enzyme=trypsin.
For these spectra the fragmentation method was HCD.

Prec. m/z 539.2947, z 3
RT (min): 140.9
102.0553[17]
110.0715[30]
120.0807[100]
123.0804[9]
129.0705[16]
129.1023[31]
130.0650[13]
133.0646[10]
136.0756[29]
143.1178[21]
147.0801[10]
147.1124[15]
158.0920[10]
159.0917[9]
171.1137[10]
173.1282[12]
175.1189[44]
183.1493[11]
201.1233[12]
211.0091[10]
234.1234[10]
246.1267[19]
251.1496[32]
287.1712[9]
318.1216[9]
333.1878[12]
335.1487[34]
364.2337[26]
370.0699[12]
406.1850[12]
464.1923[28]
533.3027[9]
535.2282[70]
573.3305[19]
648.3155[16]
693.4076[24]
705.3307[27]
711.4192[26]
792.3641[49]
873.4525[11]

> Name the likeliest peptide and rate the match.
{"IHILSFLSGLAEC[+57.0215]R": 0.99}

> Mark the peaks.
102.0553 Imm-E
110.0715 Imm-H
120.0807 Imm-F
143.1178 internal GL-CO
158.0920 y1-NH3
171.1137 internal GL
173.1282 internal LS-CO
175.1189 y1
201.1233 internal LS
251.1496 b2
318.1216 y2-NH3
335.1487 y2
364.2337 b3
464.1923 y3
535.2282 y4
648.3155 y5
693.4076 b6-H2O
705.3307 y6
711.4192 b6
792.3641 y7

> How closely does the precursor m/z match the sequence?
The error is +4.4 ppm relative to the theoretical m/z of 539.2923.

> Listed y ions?
y1, y2, y3, y4, y5, y6 and y7.

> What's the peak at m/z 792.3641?
At m/z 792.3641: y7, corresponding to the last 7 residues (SGLAECR), charge 1+.

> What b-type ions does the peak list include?
b2, b3 and b6.